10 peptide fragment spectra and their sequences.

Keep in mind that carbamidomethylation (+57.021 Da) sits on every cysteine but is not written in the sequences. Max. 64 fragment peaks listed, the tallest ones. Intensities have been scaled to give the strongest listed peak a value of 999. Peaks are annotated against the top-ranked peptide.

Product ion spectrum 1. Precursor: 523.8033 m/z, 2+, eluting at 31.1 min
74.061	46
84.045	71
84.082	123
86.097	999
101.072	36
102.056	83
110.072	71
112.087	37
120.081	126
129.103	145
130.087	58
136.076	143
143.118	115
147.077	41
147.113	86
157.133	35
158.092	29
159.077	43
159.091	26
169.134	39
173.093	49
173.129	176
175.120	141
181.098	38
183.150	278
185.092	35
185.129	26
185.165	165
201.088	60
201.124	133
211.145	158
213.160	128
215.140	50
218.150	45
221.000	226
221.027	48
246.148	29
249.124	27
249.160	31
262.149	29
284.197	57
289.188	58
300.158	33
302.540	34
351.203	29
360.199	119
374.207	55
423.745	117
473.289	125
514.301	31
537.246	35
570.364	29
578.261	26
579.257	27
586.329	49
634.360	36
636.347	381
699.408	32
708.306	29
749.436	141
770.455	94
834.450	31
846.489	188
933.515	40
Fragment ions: 175.120 [y1 +R], 360.199 [y3 +GQ], 473.289 [y4 +L], 636.347 [y5 +Y], 749.436 [y6 +L], 846.489 [y7 +P], 423.745 [y7(2+)], 933.515 [y8 +S], 201.124 [b2 +IS], 158.092 [y1-NH3], 173.129 [a2], 183.150 [internal PL-CO], 185.092 [internal SP], 211.145 [internal PL], 374.207 [internal PLY], 84.045 [Q-NH3 immonium], 86.097 [L/I immonium], 101.072 [Q immonium], 112.087 [R-NH3 immonium], 136.076 [Y immonium]
First choice: ISPLYLGQR [firm]
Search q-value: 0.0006 | Organism: Toxoplasma gondii | Measured neutral mass: 1045.592 Da

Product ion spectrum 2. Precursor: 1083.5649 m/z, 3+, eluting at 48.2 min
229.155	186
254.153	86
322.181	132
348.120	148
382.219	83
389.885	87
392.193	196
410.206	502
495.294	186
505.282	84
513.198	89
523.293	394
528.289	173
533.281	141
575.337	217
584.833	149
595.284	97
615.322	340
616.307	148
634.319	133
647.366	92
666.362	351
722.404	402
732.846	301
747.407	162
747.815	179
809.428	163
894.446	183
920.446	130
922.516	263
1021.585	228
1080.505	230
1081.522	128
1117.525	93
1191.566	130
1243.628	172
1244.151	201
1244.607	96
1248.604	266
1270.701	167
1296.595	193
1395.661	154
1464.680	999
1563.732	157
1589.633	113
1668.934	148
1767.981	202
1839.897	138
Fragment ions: 322.181 [y2 +FR], 575.337 [y5 +PGV], 722.404 [y6 +F], 894.446 [y8 +GD], 1080.505 [y10 +GE], 1296.595 [y12 +SE], 1464.680 [y14 +PA], 732.846 [y14(2+)], 1563.732 [y15 +V], 1839.897 [y17 +YI], 920.446 [y17(2+)], 523.293 [b5], 410.206 [y7-H2O(2+)], 1191.566 [y11-H2O], 505.282 [b5-H2O], 634.319 [b6-NH3], 747.407 [b7-NH3], 1668.934 [b15-NH3], 1767.981 [b16-NH3], 495.294 [a5], 254.153 [internal PGV], 533.281 [internal PGLQH]
First choice: QLPPSQIPGLQHIYIVPASEGEGDFPGVFR [good]
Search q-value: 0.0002 | Organism: Toxoplasma gondii | Measured neutral mass: 3247.673 Da

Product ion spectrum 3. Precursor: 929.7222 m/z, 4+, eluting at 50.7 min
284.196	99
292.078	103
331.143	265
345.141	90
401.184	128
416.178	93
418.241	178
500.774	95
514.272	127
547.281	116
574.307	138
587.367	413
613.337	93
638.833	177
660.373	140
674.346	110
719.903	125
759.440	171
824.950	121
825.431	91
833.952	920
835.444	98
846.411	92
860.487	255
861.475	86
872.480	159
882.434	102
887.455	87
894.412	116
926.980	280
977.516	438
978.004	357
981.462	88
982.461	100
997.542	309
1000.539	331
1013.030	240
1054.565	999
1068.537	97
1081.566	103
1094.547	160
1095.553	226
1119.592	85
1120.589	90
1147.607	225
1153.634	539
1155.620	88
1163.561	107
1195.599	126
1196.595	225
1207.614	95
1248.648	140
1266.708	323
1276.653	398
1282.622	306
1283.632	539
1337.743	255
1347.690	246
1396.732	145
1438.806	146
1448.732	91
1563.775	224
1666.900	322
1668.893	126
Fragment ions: 418.241 [y4], 547.281 [y5 +E], 660.373 [y6 +L], 759.440 [y7 +V], 860.487 [y8 +T], 997.542 [y9 +H], 1054.565 [y10 +G], 1153.634 [y11 +V], 1266.708 [y12 +L], 1337.743 [y13 +A], 1438.806 [y14 +T], 719.903 [y14(2+)], 1666.900 [y16 +PM], 833.952 [y16(2+)], 926.980 [y18(2+) +GE], 977.516 [y19(2+) +T], 1013.030 [y20(2+) +A], 284.196 [b3 +IGL], 587.367 [b5 +FR], 872.480 [b8 +PGM], 1000.539 [b9 +Q], 500.774 [b9(2+)], 1147.607 [b10 +F], 574.307 [b10(2+)], 1276.653 [b11 +E], 638.833 [b11(2+)], 1347.690 [b12 +A], 674.346 [b12(2+)], 1448.732 [b13 +T], 1563.775 [b14 +D], 846.411 [b15(2+) +Q], 824.950 [y16-H2O(2+)], 825.431 [y16-NH3(2+)], 1068.537 [y21-NH3(2+)], 345.141 [internal TDQ], 401.184 [internal PMTA], 416.178 [internal ATDQ], 514.272 [internal PMTAL], 613.337 [internal PMTALV]
First choice: IGLFRPGMQFEATDQATGEPMTALVGHTVLEATAR [firm]
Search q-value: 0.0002 | Organism: Toxoplasma gondii | Measured neutral mass: 3714.860 Da

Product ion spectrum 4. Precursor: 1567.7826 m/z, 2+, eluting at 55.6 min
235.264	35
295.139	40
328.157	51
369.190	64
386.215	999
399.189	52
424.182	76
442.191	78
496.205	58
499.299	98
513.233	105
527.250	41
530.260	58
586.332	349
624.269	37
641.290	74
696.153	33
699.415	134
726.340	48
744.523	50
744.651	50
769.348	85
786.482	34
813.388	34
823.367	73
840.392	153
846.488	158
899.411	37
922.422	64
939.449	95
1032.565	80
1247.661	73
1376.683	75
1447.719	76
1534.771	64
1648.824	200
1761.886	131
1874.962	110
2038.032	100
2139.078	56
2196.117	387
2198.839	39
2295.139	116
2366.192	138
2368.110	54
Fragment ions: 386.215 [y4], 499.299 [y5 +I], 586.332 [y6 +S], 699.415 [y7 +I], 846.488 [y8 +F], 1032.565 [y9 +W], 1247.661 [y11 +NT], 1376.683 [y12 +E], 1447.719 [y13 +A], 1534.771 [y14 +S], 1648.824 [y15 +N], 1761.886 [y16 +I], 1874.962 [y17 +L], 2038.032 [y18 +Y], 2139.078 [y19 +T], 2196.117 [y20 +G], 2295.139 [y21 +V], 2366.192 [y22 +A], 442.191 [b4], 513.233 [b5 +A], 641.290 [b6 +Q], 769.348 [b7 +Q], 840.392 [b8 +A], 939.449 [b9 +V], 369.190 [y4-NH3], 295.139 [b3-H2O], 424.182 [b4-H2O], 496.205 [b5-NH3], 624.269 [b6-NH3], 823.367 [b8-NH3], 922.422 [b9-NH3], 399.189 [internal PTEA], 527.250 [internal PTEAQ]
First choice: NPTEAQQAVGTYLINSAENTWFISIPGGR [firm]
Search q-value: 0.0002 | Measured neutral mass: 3133.551 Da

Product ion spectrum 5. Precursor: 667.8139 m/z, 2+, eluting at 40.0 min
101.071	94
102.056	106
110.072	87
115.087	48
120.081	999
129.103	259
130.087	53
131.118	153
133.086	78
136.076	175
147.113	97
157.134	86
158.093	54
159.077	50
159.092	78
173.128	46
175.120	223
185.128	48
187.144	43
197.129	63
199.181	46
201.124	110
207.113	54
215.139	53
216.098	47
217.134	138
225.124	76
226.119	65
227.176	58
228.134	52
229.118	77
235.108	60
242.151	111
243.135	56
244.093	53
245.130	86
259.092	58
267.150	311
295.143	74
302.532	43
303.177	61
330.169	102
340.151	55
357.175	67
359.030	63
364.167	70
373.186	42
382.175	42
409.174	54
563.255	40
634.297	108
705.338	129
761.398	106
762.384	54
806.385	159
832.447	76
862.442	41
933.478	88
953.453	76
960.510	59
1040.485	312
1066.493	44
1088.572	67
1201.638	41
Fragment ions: 175.120 [y1 +R], 563.255 [y4 +CVE], 634.297 [y5 +A], 705.338 [y6 +A], 806.385 [y7 +T], 953.453 [y8 +F], 1040.485 [y9 +S], 295.143 [b2 +FF], 382.175 [b3 +S], 158.093 [y1-NH3], 364.167 [b3-H2O], 267.150 [a2], 201.124 [internal VE-CO], 207.113 [internal FS-CO], 229.118 [internal VE], 235.108 [internal FS], 102.056 [E immonium], 120.081 [F immonium]
First choice: FFSFTAACVER [firm]
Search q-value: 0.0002 | Organism: Toxoplasma gondii | Measured neutral mass: 1333.613 Da

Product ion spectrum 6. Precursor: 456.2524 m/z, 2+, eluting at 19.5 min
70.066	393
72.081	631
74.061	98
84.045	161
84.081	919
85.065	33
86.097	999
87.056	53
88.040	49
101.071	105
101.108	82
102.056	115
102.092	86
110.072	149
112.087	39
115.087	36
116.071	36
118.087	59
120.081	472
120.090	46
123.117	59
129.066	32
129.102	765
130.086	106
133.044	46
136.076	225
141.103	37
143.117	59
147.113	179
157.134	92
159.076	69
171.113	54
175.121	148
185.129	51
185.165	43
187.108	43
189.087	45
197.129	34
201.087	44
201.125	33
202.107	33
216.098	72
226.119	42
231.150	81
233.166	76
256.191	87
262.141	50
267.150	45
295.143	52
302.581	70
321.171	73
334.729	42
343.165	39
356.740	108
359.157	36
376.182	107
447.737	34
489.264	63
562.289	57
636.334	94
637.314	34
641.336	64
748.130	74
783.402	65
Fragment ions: 147.113 [y1 +K], 262.141 [y2 +D], 376.182 [y3 +N], 489.264 [y4 +L], 636.334 [y5 +F], 783.402 [y6 +F], 129.102 [y1-H2O], 130.086 [y1-NH3], 359.157 [y3-NH3], 101.108 [a1], 447.737 [precursor-NH3(2+)], 84.081 [K-NH3 immonium], 86.097 [L/I immonium], 87.056 [N immonium], 88.040 [D immonium], 120.081 [F immonium]
First choice: KFFLNDK [firm]
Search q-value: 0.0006 | Measured neutral mass: 910.490 Da

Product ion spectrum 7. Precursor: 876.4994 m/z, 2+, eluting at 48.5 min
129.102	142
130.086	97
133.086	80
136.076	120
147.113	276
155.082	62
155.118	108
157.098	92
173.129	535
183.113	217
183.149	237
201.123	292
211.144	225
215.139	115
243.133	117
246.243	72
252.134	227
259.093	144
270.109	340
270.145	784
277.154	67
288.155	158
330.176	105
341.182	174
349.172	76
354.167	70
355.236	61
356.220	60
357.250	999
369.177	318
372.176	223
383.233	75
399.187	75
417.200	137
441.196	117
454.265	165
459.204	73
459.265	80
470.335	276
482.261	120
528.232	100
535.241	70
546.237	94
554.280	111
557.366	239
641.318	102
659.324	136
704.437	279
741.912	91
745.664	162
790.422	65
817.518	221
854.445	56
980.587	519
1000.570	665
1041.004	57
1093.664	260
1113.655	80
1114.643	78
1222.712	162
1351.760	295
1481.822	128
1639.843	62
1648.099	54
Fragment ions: 147.113 [y1 +K], 357.250 [y3 +PI], 470.335 [y4 +L], 557.366 [y5 +S], 704.437 [y6 +F], 817.518 [y7 +L], 980.587 [y8 +Y], 1093.664 [y9 +I], 1222.712 [y10 +E], 1351.760 [y11 +E], 201.123 [b2 +IS], 288.155 [b3 +S], 659.324 [b6 +IEE], 129.102 [y1-H2O], 130.086 [y1-NH3], 183.113 [b2-H2O], 270.145 [b3-H2O], 383.233 [b4-H2O], 641.318 [b6-H2O], 173.129 [a2], 183.149 [internal LP-CO], 211.144 [internal LP], 215.139 [internal IE-CO], 243.133 [internal IE], 259.093 [internal EE], 277.154 [internal IY], 354.167 [internal IEE-H2O], 372.176 [internal IEE], 417.200 [internal SSIE], 535.241 [internal EEIY], 136.076 [Y immonium]
First choice: ISSIEEIYLFSLPIK [firm]
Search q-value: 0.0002 | Organism: Toxoplasma gondii | Measured neutral mass: 1750.984 Da

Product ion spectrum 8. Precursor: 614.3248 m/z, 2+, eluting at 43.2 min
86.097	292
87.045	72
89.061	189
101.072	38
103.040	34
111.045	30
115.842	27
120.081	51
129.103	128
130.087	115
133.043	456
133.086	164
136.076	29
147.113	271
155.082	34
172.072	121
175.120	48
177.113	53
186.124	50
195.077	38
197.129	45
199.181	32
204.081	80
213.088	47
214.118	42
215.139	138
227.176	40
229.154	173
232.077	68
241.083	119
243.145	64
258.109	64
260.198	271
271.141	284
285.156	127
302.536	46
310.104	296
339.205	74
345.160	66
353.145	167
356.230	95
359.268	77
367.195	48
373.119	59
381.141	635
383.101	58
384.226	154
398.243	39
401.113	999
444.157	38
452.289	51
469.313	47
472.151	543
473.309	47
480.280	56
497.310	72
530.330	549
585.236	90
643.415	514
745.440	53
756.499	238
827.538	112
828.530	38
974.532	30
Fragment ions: 147.113 [y1 +K], 260.198 [y2 +L], 359.268 [y3 +V], 473.309 [y4 +N], 530.330 [y5 +G], 643.415 [y6 +L], 756.499 [y7 +L], 827.538 [y8 +A], 241.083 [b2 +(pyro)-QE], 401.113 [b3 +C], 472.151 [b4 +A], 585.236 [b5 +L], 129.103 [y1-H2O], 130.087 [y1-NH3], 383.101 [b3-H2O], 213.088 [a2], 373.119 [a3], 444.157 [a4], 172.072 [internal GN], 186.124 [internal NV-CO], 199.181 [internal LL-CO], 204.081 [internal CA-CO], 214.118 [internal NV], 227.176 [internal LL], 232.077 [internal CA], 271.141 [internal GNV], 285.156 [internal LGN], 345.160 [internal CAL], 384.226 [internal LGNV], 398.243 [internal LLGN], 86.097 [L/I immonium], 101.072 [Q immonium], 133.043 [C(cam) immonium]
First choice: (pyro)-QECALLGNVLK [firm]
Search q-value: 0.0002 | Measured neutral mass: 1226.635 Da

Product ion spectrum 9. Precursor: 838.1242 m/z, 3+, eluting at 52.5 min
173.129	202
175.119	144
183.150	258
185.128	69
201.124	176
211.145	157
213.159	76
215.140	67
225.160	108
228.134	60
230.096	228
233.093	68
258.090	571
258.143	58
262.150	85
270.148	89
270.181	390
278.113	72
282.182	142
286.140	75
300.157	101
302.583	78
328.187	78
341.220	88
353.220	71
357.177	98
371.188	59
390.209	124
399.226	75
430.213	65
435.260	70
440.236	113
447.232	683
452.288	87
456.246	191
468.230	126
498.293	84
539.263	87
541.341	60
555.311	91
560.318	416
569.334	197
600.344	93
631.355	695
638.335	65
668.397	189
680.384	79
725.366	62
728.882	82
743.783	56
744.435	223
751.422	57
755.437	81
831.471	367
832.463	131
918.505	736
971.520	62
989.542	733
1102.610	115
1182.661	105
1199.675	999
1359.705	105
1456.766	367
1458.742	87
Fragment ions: 175.119 [y1 +R], 262.150 [y2 +S], 390.209 [y3 +Q], 447.232 [y4 +G], 560.318 [y5 +L], 631.355 [y6 +A], 744.435 [y7 +L], 831.471 [y8 +S], 918.505 [y9 +S], 989.542 [y10 +A], 1102.610 [y11 +L], 1199.675 [y12 +P], 600.344 [y12(2+)], 1359.705 [y13 +C], 1456.766 [y14 +P], 728.882 [y14(2+)], 270.181 [b3 +GLV], 498.293 [b5 +LD], 569.334 [b6 +A], 668.397 [b7 +V], 755.437 [b8 +S], 430.213 [y4-NH3], 971.520 [y10-H2O], 1182.661 [y12-NH3], 173.129 [internal SL-CO], 183.150 [internal PL-CO], 185.128 [internal LA], 201.124 [internal SL], 211.145 [internal PL], 213.159 [internal LV], 230.096 [internal PC-CO], 258.090 [internal PC], 282.182 [internal PLA], 286.140 [internal DAV], 300.157 [internal LDA], 328.187 [internal VLD], 399.226 [internal VLDA], 456.246 [internal PLASS], 468.230 [internal PCPL], 539.263 [internal PCPLA]
First choice: GLVLDAVSLSTPCPLASSLALGQSR [firm]
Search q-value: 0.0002 | Measured neutral mass: 2511.351 Da

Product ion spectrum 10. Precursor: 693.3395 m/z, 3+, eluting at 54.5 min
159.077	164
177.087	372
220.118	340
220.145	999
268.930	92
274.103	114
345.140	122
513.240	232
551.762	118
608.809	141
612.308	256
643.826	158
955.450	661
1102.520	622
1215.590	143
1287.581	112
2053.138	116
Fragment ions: 177.087 [y2 +SA], 513.240 [b5], 612.308 [b6 +V], 955.450 [b9 +LDD], 1102.520 [b10 +F], 551.762 [b10(2+)], 1215.590 [b11 +L], 643.826 [b12(2+) +A], 159.077 [y2-H2O], 274.103 [internal SEG], 345.140 [internal SEGA]
First choice: SRPGDVLDDFLAATVSEGASA [good]
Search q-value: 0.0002 | Measured neutral mass: 2076.997 Da

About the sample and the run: The analysed material came from Toxoplasma gondii RH. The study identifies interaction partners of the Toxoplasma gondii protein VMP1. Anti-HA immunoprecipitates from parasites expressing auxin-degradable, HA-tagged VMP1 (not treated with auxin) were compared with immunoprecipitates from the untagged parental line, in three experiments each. Recorded for this sample: strain: RH TIR1; material: tachyzoites grown in human foreskin fibroblasts; genotype: VMP1 auxin-inducible degron, HA-tagged; treatment: no auxin (IAA); time: 48 h post-infection; extract: anti-HA immunoprecipitate. The protease here was trypsin. Measured on Q Exactive HF (HCD).